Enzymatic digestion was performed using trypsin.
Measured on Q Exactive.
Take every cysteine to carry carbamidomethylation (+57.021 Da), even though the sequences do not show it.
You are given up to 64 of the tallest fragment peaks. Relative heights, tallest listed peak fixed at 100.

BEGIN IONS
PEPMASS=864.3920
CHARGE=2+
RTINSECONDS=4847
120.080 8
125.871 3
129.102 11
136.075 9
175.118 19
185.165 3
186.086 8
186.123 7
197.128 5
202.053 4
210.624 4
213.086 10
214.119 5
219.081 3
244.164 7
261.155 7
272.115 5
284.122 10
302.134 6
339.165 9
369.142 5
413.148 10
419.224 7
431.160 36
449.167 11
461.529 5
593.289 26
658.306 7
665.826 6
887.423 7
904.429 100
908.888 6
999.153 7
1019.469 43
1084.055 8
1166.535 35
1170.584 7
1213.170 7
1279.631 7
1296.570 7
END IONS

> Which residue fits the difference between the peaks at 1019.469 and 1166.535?
gap=147.066; residue=phenylalanine (F); residue mass=147.068

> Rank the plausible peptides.
ETAM[+15.9949]LFDPDVSSASNK [99%]

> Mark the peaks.
120.080: F immonium; 129.102: y1-H2O; 213.086: b2-H2O; 219.081: internal AM[+15.9949]; 261.155: y2; 284.122: b3-H2O; 302.134: b3; 419.224: y4; 431.160: b4-H2O; 449.167: b4; 593.289: y6; 887.423: y9-NH3; 904.429: y9; 1019.469: y10; 1166.535: y11; 1279.631: y12

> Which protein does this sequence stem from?
Aminopeptidase Ey,Puromycin-sensitive aminopeptidase-like protein,Aminopeptidase N (MEDL_624, A0A8S3PQB5), residues 1278 to 1293.

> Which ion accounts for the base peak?
m/z 904.429, ion y9, the last 9 residues (PDVSSASNK), charge 1+.

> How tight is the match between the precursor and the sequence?
m/z (calc) = 864.3933; error = -1.5 ppm.

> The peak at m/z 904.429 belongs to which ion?
m/z 904.429 is assigned as y9, that is, the last 9 residues (PDVSSASNK), charge 1+.